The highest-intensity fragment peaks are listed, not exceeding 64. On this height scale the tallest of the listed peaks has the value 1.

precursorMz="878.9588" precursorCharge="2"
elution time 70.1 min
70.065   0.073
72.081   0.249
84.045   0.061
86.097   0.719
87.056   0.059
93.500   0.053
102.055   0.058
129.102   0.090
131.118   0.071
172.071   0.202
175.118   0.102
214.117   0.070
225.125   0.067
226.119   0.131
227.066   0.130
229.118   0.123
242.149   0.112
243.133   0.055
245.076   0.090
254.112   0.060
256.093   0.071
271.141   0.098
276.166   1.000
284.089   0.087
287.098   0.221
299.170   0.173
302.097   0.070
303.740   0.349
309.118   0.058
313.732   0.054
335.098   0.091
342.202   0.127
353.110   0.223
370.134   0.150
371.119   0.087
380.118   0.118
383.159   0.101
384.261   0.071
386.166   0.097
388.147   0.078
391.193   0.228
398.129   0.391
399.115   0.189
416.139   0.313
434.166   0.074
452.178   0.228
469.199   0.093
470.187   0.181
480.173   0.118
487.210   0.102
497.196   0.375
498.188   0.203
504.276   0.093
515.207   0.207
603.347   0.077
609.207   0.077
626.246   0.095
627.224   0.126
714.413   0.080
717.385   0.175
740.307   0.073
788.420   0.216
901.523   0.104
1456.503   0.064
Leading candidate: EDGNVELVIANVIDTR (0.99)
Modified residues: none
Chemical formula: C74H125N21O28
Intensity explained: 66%
Backbone bonds with an ion: 11 of 15
From protein: Universal stress protein UspA (FTRO_0040140, A0A3F3HEM5)
Residues: 31-46
Protein's organism: Fructobacillus tropaeoli
Residues whose order the peaks leave open: E1-D2, E6-I9
Annotation:
72.08	imm. V
84.05	imm. E-H2O
86.10	imm. L/I
87.06	imm. N
102.06	a_1
172.07	internal GN
175.12	y_1
214.12	internal NV
225.13	internal EL-H2O
227.07	b_2-H2O
229.12	internal VE
243.13	internal EL
245.08	b_2
271.14	internal GNV
276.17	y_2
284.09	b_3-H2O
287.10	internal DGN
299.17	internal IAN
302.10	b_3
342.20	internal VEL
386.17	internal DGNV
388.15	a_4
391.19	y_3
398.13	b_4-H2O
399.12	b_4-NH3
416.14	b_4
487.21	a_5
497.20	b_5-H2O
504.28	y_4
515.21	b_5
603.35	y_5
627.22	b_6-NH3
717.39	y_6
740.31	b_7-NH3
788.42	y_7

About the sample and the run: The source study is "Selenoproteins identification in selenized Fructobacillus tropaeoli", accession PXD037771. Species sampled: Fructobacillus tropaeoli. Recorded for this sample: strain: CRL 2034; material: cell-free extract; medium: MRSf; time: 24 h growth; extract: size-exclusion chromatography selenium peak fraction, trypsin digest. The digesting enzyme was trypsin. Spectra were acquired by HCD fragmentation; the instrument was Q Exactive HF.